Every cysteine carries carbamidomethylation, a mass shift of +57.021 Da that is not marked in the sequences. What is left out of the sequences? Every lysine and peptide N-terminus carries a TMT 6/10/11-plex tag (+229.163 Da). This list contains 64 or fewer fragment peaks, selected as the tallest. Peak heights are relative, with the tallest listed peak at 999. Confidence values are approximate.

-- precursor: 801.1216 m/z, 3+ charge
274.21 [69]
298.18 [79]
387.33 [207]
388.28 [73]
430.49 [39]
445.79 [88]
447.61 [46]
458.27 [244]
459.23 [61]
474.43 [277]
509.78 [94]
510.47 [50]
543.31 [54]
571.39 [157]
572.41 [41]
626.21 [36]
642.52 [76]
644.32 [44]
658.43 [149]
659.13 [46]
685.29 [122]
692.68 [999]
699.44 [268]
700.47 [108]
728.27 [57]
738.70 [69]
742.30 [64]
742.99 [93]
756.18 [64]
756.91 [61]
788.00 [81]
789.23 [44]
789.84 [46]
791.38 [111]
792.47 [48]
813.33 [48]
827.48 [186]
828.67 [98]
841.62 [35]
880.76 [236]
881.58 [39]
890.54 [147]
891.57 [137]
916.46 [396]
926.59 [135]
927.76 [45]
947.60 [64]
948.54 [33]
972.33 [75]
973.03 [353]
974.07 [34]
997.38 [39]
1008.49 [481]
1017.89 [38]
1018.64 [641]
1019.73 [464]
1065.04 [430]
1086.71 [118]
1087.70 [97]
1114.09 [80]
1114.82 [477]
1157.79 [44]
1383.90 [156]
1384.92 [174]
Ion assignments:
  692.68 y13++
  1018.64 b8
  1008.49 b18++
  1019.73 b8 13C
  1065.04 b19++
  916.46 b16++
  973.03 b17++
  474.43 b7++
  699.44 y7
  458.27 y4
  880.76 b15++
  387.33 y3
  827.48 y8
  571.39 y5
  658.43 b11++
  890.54 b6
  926.59 y9
  1086.71 y10
  791.38 b5
  700.47 y7 13C
  828.67 y8 13C
  509.78 b8++
  445.79 b6++
  788.00 b13++
  1114.09 b20++
  642.52 y6
  388.28 y3 13C
  274.21 y2
  947.60 b7
  459.23 y4 13C
  543.31 b3
  792.47 b5 13C
  927.76 y9 13C
  1157.79 y11
  572.41 y5 13C
  948.54 b7 13C
Peptide candidates:
* TVLTFVGAPEACVQGALALVR, secure
Precursor mass error: +1.2 ppm | Matched intensity: 76% | Backbone bonds with an ion: 16 of 20 | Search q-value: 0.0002 | Protein match: Formimidoyltransferase-cyclodeaminase (PAPYR_10839, A0ABQ8U6W1) | Position in protein: 47-67

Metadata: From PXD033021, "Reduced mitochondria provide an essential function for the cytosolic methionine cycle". Biological source: Paratrimastix pyriformis. Conditions of this sample: material: cells; tmt channels: differential centrifugation subcellular fractions (LOPIT). Proteolytic enzyme: trypsin. The fragmentation method was CID, and the measurements were made on Orbitrap Fusion. Low-resolution MS/MS; allow 0.5 m/z on fragment masses.